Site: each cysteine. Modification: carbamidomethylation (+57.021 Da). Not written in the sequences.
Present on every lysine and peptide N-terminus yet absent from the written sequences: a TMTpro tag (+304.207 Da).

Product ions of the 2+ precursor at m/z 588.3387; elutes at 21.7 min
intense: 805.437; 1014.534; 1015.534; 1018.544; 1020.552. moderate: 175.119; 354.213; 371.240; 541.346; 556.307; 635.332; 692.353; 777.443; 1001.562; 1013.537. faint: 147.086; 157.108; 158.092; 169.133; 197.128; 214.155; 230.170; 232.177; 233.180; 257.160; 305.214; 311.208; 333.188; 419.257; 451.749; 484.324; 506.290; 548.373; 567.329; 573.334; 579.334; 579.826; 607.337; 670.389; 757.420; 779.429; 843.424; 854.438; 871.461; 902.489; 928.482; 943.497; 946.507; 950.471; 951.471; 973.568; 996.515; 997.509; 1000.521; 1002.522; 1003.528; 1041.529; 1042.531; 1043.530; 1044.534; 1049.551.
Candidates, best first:
1) NSEGIPVR [0.99]
Modified residues: only the fixed ones
Chemical formula: C44[13C]7H87N13[15N]2O16
Precursor error: -0.2 ppm
Backbone bonds with an ion: 7 of 7
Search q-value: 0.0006
Protein match: Elongator complex protein 1 (Elp1, Q7TT37)
Location: 596-603
Neutral mass: 1174.663 Da
Order taken from the database: none
Marked peaks: 157.108 is y1-18, 158.092 is y1-17, 175.119 is y1, 257.160 is y2-17, 305.214 is cleaved tag, 354.213 is y3-17, 371.240 is y3, 419.257 is b1, 484.324 is y4, 506.290 is b2, 541.346 is y5, 579.334 is precursor-18^2, 579.826 is precursor-17^2, 607.337 is a3, 635.332 is b3, 670.389 is y6, 692.353 is b4, 757.420 is y7, 777.443 is a5, 805.437 is b5, 902.489 is b6, 973.568 is a7, 1001.562 is b7

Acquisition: Species of origin: Mus musculus. Conditions of this sample: extract: streptavidin-enriched biotinylated proteins; fraction: fraction 3. Proteins were proteolysed with trypsin. Precursor fragmentation: HCD.